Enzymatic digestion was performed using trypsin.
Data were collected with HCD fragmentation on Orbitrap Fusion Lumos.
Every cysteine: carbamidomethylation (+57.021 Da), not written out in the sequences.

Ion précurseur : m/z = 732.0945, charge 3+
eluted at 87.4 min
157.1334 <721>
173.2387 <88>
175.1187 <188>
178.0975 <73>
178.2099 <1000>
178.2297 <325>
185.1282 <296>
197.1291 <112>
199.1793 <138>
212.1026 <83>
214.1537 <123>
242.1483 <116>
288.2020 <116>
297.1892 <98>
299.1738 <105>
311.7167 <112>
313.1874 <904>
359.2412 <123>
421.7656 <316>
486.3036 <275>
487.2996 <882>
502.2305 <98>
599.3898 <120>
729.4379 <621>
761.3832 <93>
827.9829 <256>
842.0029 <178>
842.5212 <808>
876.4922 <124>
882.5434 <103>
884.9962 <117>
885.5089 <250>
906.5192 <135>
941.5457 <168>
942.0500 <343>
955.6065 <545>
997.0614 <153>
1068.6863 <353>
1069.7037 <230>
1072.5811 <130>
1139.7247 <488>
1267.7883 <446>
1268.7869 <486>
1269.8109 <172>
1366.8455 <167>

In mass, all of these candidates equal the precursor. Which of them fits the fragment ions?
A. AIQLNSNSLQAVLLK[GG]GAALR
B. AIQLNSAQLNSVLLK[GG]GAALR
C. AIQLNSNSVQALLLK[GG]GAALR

Answer: C
In terms of matched b and y ions, the counts are 14 for A, 13 for B and 17 for C.

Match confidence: firm
Matched peaks: y1 at 175.1187; y2 at 288.2020; y3 at 359.2412; y5 at 487.2996; y6 at 729.4379; y7 at 842.5212; y7++ at 421.7656; y8 at 955.6065; y9 at 1068.6863; y10 at 1139.7247; y11 at 1267.7883; y12 at 1366.8455; y15++ at 827.9829; y16++ at 884.9962; y17++ at 941.5457; b2 at 185.1282; b3 at 313.1874; y16-NH3++ at 876.4922; y18-NH3++ at 997.0614; a2 at 157.1334; int. IQ-CO at 214.1537; int. IQ at 242.1483; int. VQA at 299.1738; y17++ isotope at 942.0500; y11 isotope at 1268.7869